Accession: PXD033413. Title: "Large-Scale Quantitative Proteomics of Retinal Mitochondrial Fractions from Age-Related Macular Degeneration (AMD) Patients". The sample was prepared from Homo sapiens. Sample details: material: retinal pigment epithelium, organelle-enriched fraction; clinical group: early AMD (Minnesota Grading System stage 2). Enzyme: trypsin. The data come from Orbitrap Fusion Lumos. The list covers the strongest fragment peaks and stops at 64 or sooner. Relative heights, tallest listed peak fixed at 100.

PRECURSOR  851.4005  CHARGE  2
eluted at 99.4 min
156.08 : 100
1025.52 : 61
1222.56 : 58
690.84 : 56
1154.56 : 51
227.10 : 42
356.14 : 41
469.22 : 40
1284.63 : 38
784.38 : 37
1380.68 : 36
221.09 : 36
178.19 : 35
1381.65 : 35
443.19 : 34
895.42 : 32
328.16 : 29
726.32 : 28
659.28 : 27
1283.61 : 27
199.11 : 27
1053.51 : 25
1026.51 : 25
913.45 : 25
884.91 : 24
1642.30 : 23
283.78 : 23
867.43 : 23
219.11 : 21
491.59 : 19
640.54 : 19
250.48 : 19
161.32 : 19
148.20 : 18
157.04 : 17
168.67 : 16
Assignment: YGTPEELQELVDTAH - 99%
Modified residues: none
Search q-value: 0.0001
Source protein: 1,4-alpha-glucan-branching enzyme (GBE1, Q04446)
Cleavage: one end was not made by the enzyme
Residues whose order the peaks leave open: Y1-G2, L7-Q8, E9-V11, T13-A14
Fragment assignments: y1 at 156.08 | y3 at 328.16 | y4 at 443.19 | y7 at 784.38 | y9 at 1025.52 | y10 at 1154.56 | y11 at 1283.61 | y12 at 1380.68 | y12^2 at 690.84 | b2 at 221.09 | y8-NH3 at 895.42 | b6-H2O at 659.28 | int TP at 199.11 | int PE at 227.10 | int PEE at 356.14 | int PEEL at 469.22 | int PEELQE at 726.32